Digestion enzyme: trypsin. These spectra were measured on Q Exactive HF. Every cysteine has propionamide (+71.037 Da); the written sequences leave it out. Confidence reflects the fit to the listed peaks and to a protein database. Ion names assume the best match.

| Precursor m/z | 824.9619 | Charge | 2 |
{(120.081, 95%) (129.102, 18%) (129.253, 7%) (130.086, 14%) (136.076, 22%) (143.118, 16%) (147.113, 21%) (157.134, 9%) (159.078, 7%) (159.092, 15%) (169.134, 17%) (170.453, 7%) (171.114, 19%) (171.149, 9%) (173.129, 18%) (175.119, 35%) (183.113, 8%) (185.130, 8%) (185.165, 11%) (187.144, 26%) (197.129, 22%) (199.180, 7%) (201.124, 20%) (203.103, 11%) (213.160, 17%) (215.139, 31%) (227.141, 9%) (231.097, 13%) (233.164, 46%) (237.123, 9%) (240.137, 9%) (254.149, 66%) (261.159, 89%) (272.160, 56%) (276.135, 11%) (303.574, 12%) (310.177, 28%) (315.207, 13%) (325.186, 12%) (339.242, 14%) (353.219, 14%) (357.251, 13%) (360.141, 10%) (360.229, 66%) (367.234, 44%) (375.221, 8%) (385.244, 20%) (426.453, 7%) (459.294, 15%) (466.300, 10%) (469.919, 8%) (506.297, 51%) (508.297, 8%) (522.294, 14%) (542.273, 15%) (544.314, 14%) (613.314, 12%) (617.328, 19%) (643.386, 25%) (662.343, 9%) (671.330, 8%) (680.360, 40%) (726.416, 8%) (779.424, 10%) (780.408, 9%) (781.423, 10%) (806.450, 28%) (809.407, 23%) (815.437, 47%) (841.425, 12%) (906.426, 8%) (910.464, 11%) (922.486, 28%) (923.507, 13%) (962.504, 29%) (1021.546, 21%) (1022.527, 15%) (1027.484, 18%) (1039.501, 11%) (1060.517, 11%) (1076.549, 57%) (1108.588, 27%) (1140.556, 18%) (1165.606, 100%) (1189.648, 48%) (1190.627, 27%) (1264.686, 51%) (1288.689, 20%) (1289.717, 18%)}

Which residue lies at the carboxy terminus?
Lysine [K].

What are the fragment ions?
147.113 y1, 375.221 y3, 522.294 y4, 680.360 y6, 809.407 y7, 922.486 y8, 1021.546 y9, 1108.588 y10, 1165.606 y11, 1264.686 y12, 171.114 b2, 272.160 b3, 385.244 b4, 129.102 y1-H2O, 130.086 y1-NH3, 662.343 y6-H2O, 254.149 b3-H2O, 367.234 b4-H2O, 466.300 b5-H2O, 143.118 a2, 357.251 a4, 120.081 immonium F

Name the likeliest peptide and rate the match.
GLTIVGSVLEGTFLDK
Conf.: confident, 99%
Probable second peptide in the scan: FLVVLNFGDVGQLAR/2 at m/z 824.46, with 175.119 y1, 261.159 b2, 360.229 b3, 459.294 b4, 643.386 y6, 815.437 y8, 962.504 y9, 1076.549 y10